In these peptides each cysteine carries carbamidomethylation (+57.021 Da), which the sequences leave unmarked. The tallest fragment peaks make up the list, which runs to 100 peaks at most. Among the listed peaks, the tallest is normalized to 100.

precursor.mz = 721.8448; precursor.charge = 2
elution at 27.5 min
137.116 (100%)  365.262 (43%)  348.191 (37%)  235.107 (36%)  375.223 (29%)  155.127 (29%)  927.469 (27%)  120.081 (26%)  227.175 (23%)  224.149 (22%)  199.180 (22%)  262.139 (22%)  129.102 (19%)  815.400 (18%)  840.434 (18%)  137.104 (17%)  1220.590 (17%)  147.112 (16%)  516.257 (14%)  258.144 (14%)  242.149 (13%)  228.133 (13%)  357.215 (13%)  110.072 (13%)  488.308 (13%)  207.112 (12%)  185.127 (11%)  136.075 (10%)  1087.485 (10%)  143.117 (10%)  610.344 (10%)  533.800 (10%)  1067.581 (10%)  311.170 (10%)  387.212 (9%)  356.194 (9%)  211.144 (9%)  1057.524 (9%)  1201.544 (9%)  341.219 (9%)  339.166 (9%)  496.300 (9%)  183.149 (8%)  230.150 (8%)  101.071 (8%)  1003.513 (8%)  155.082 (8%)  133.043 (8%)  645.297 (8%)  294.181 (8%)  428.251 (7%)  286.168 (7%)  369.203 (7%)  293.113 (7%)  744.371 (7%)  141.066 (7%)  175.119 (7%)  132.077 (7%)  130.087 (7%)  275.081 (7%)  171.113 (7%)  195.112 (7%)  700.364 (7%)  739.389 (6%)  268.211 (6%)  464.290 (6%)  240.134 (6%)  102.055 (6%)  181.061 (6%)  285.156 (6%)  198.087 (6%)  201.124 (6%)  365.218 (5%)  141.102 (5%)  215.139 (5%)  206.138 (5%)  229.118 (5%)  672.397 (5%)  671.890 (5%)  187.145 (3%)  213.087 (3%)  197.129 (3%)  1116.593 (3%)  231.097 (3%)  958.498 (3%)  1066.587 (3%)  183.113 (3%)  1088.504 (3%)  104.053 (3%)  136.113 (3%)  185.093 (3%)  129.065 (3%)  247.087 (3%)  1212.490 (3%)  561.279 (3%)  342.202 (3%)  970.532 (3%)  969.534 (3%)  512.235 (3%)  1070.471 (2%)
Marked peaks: 101.071 is a2+, 102.055 is imm E, 104.053 is imm M, 129.065 is b2+, 133.043 is imm C(cam), 137.116 is y1-H2O+, 155.127 is y1+, 242.149 is b3+, 268.211 is y2+, 339.166 is b4-NH3+, 356.194 is b4+, 365.262 is y3+, 496.300 is y4+, 610.344 is y5+, 739.389 is y6+, 840.434 is y7+, 927.469 is y8+, 1070.471 is y9-NH3+, 1087.485 is y9+, 1201.544 is y10+
Peptide matches:
1. AGLNCSTENMPIK[Label:13C(6)15N(2)] - 99%
Chemical formula: C52[13C]6H99N15[15N]2O21S2; Theoretical neutral mass: 1441.6785 Da; Mass error: -2.4 ppm; Share of listed intensity explained: 30%; Cleavages seen: 11 of 12; Species: Homo sapiens; Precursor neutral mass: 1441.675 Da; Residues whose order the peaks leave open: A1-G2

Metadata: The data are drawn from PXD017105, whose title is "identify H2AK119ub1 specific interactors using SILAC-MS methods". In terms of species, the sample is from Homo sapiens. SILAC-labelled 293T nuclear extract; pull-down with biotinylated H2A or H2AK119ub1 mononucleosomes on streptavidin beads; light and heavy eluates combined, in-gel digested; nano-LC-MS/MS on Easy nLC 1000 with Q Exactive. Recorded for this sample: strain: HEK293T; material: nuclear extract pull-down; extract: mononucleosome pull-down, in-gel digest; bait: H2AK119ub1 mononucleosome and unmodified H2A mononucleosome mixed. Protein cleavage by trypsin. The fragmentation method was HCD, and the measurements were made on Q Exactive.